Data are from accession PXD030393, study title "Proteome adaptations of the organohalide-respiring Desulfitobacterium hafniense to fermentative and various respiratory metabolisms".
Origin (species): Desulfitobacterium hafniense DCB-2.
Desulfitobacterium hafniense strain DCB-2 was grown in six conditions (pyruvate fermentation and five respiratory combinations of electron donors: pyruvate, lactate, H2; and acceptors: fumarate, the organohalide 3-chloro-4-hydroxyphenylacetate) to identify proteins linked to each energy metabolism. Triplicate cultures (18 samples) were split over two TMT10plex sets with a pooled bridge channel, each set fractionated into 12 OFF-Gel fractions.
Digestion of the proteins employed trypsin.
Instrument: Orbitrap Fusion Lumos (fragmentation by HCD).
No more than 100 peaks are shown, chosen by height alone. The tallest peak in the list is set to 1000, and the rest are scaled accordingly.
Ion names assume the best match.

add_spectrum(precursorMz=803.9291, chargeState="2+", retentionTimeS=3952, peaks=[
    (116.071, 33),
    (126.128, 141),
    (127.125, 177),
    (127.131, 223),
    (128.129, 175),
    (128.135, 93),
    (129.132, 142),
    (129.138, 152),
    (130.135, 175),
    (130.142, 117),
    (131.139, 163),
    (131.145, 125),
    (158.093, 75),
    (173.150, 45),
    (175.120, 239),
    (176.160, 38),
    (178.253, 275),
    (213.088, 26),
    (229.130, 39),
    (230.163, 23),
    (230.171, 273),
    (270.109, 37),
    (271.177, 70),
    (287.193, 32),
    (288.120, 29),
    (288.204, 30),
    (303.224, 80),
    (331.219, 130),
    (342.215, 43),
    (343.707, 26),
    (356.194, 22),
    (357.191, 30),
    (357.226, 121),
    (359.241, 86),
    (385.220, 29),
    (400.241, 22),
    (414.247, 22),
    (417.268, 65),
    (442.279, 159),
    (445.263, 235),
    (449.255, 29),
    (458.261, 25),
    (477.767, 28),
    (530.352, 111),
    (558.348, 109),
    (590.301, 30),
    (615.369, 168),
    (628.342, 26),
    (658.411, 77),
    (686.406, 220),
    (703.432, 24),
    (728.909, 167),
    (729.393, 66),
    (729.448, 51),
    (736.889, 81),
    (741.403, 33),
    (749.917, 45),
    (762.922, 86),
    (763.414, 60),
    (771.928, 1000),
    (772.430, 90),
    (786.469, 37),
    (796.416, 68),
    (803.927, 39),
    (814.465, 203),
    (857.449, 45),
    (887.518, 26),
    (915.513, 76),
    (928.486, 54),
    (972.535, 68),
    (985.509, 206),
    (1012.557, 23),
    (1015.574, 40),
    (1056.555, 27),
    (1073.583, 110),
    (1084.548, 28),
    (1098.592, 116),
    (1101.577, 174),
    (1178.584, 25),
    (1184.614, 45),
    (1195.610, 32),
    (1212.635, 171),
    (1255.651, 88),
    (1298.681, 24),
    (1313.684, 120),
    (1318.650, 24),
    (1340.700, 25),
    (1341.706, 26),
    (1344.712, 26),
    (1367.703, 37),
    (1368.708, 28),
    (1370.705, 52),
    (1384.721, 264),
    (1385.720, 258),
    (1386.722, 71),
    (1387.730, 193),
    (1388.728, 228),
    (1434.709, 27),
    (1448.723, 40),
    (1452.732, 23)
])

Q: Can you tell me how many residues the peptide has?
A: A total of 13 residues.

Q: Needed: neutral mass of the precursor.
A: It is 1605.844 Da, since (m/z − 1.00728) × 2 gives that value.

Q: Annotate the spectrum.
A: 771.93 -> prec-64^2+ | 230.17 -> cleaved tag | 175.12 -> y1 | 445.26 -> b2 | 127.13 -> reporter ion | 686.41 -> b5 | 985.51 -> y10-64 | 814.47 -> b6 | 127.13 -> reporter ion | 130.14 -> reporter ion | 128.13 -> reporter ion | 1101.58 -> b9 | 1212.64 -> y12-64 | 615.37 -> b4 | 131.14 -> reporter ion | 442.28 -> y4-64 | 129.14 -> reporter ion | 129.13 -> reporter ion | 126.13 -> reporter ion | 331.22 -> b1 | 131.15 -> reporter ion | 130.14 -> reporter ion | 1098.59 -> y11-64 | 530.35 -> a3 | 1073.58 -> a9 | 558.35 -> b3 | 128.14 -> reporter ion | 772.43 -> prec-64^2+ isotope | 1255.65 -> b11-64 | 359.24 -> y3 | 303.22 -> a1 | 658.41 -> a5 | 915.51 -> b7 | 158.09 -> y1-17 | 271.18 -> y2-17 | 972.54 -> b8 | 729.39 -> y7-64 | 417.27 -> a2 | 928.49 -> y9-64 | 857.45 -> y8-64 | 1184.61 -> b10-64 | 342.22 -> y3-17 | 803.93 -> prec^2+ | 786.47 -> a6 | 270.11 -> internal TGE-18 | 288.20 -> y2 | 288.12 -> internal TGE | 1084.55 -> b9-17 | 887.52 -> a7 | 628.34 -> y6-64 | 356.19 -> internal NLGA

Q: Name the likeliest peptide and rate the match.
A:
1. [+229.1629]-TNLGAQTGEM[+15.9949]ALR: 99%

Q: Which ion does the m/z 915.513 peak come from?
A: The peak at m/z 915.513 is the ion b7, which here means the first 7 residues (TNLGAQT), charge 1+.

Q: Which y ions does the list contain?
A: y1, y2 and y3.

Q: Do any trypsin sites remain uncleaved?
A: There are none.